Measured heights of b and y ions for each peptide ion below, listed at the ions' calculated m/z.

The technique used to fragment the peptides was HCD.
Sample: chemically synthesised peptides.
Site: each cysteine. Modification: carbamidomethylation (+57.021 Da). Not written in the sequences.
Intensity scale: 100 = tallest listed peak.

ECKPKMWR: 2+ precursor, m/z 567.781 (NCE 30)
175.119 11 y1
290.081 14 b2
359.197 2 y5++
361.198 6 y2
423.244 15 y6++
492.239 10 y3
503.260 31 y7++
620.334 7 y4
717.386 100 y5
845.481 15 y6
960.443 2 b7

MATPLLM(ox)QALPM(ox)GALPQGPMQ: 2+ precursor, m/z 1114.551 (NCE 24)
147.076 3 y1
375.170 10 y3
432.191 17 y4
514.269 1 b5
560.250 1 y5
627.353 3 b6
657.302 100 y6
770.387 12 y7
774.389 2 b7
898.445 2 y9
902.447 4 b8
973.485 12 b9
1086.569 47 b10
1142.533 68 y11
1255.617 5 y12
1326.654 1 y13
1330.657 2 b12
1454.713 1 y14
1458.715 8 b14
1571.799 33 b15
1601.748 2 y15
1796.911 4 b17
1853.932 2 b18

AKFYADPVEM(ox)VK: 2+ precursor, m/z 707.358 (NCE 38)
147.113 16 y1
200.139 87 b2
246.181 13 y2
347.208 58 b3
359.694 1 y6++
393.217 36 y3
510.271 13 b4
522.259 30 y4
581.308 6 b5
621.328 6 y5
696.335 9 b6
718.380 100 y6
833.407 16 y7
892.456 3 b8
904.444 19 y8
1021.499 3 b9
1067.508 16 y9
1214.576 10 y10

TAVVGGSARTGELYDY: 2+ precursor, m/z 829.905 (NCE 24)
173.092 52 b2
182.081 10 y1
272.160 100 b3
297.108 30 y2
371.229 28 b4
428.250 8 b5
460.171 19 y3
485.272 3 b6
543.781 11 b12++
572.304 3 b7
573.255 7 y4
600.323 20 b13++
643.341 1 b8
644.794 3 y12++
681.854 8 b14++
694.328 15 y13++
702.298 1 y5
739.368 22 b15++
743.862 9 y14++
799.442 11 b9
860.367 5 y7
900.490 7 b10
957.511 3 b11
1016.468 7 y8
1086.554 23 b12
1087.505 14 y9
1174.537 8 y10
1199.638 36 b13
1231.559 27 y11
1288.580 88 y12
1362.701 14 b14
1387.649 39 y13
1477.728 2 b15
1486.717 4 y14

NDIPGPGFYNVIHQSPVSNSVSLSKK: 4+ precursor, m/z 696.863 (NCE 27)
147.113 3 y1
230.077 35 b2
343.161 35 b3
362.240 1 y3
562.356 4 y5
573.330 4 y11++
680.875 2 y13++
748.456 1 y7
749.405 5 y14++
763.406 19 y21+++
782.413 7 y22+++
805.947 2 y15++
814.764 100 y23+++
852.459 2 y24+++
862.499 1 y8
912.502 2 y17++
949.531 4 y9
994.034 4 y18++
1067.568 1 y19++
1096.079 1 y20++
1144.605 3 y21++
1145.652 7 y11
1173.116 3 y22++
1232.684 4 y12

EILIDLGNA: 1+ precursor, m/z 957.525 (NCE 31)
204.098 11 y2
243.134 95 b2
261.119 11 y3
356.218 100 b3
469.302 13 b4
584.329 49 b5
697.413 13 b6

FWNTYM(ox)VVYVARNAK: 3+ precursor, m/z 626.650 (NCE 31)
147.113 14 y1
218.150 1 y2
329.703 1 y6++
332.193 2 y3
334.155 46 b2
411.235 5 y7++
448.198 4 b3
460.769 4 y8++
488.294 7 y4
510.303 1 y9++
559.331 21 y5
583.821 12 y10++
658.399 18 y6
665.353 26 y11++
712.309 2 b5
715.877 26 y12++
772.898 100 y13++
821.463 57 y7
859.344 2 b6
865.938 21 y14++
866.419 21 b14++
920.531 31 y8
1019.600 17 y9
1166.635 8 y10
1329.698 2 y11

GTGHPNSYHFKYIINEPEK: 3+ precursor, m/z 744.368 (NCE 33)
147.113 41 y1
353.157 61 b4
373.208 100 y3
476.207 20 b9++
502.251 10 y4
567.314 7 y9++
613.789 13 b11++
616.294 33 y5
640.848 8 y10++
695.320 18 b12++
729.378 25 y6
751.862 7 b13++
814.348 26 b8
842.462 26 y7
891.446 11 y14++
939.973 43 y15++
951.407 20 b9
1005.525 54 y8
1098.475 16 b10
1133.620 21 y9
1280.688 16 y10
1417.747 7 y11

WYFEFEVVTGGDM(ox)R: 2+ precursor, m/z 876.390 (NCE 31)
175.119 8 y1
322.154 100 y2
350.150 40 b2
494.203 4 y4
497.218 14 b3
551.224 21 y5
626.261 11 b4
652.272 36 y6
751.340 37 y7
850.409 24 y8
979.451 21 y9
1126.520 25 y10
1255.562 14 y11
1402.631 26 y12
1565.694 3 y13

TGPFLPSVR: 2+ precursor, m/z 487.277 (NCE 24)
159.076 3 b2
175.119 1 y1
256.129 2 b3
403.198 4 b4
408.242 100 y7++
436.753 7 y8++
458.272 64 y4
516.282 10 b5
571.356 18 y5
718.425 11 y6
815.477 6 y7
872.499 1 y8

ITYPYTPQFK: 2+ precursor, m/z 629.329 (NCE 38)
147.113 5 y1
215.139 15 b2
294.181 24 y2
422.240 6 y3
440.732 15 y7++
519.293 100 y4
620.340 28 y5
783.404 16 y6
836.419 1 b7
880.456 29 y7
1043.520 4 y8
1144.567 1 y9

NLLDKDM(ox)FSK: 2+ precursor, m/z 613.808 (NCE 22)
147.113 14 y1
228.134 86 b2
234.145 20 y2
341.218 45 b3
381.213 6 y3
443.702 2 y7++
456.245 20 b4
500.244 100 y8++
528.249 33 y4
540.755 4 b9++
556.786 39 y9++
584.340 6 b5
643.276 27 y5
699.367 27 b6
771.371 35 y6
846.403 6 b7
886.398 84 y7
993.471 10 b8
999.482 94 y8
1080.503 12 b9

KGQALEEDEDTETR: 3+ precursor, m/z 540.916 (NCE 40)
175.119 32 y1
186.124 7 b2
253.632 3 y4++
276.167 100 y2
314.182 20 b3
385.219 46 b4
405.209 38 y3
498.303 47 b5
506.257 93 y4
621.284 84 y5
627.346 29 b6
750.326 33 y6
756.389 9 b7
865.353 24 y7
871.416 23 b8
994.396 9 y8
1115.485 2 b10
1123.439 2 y9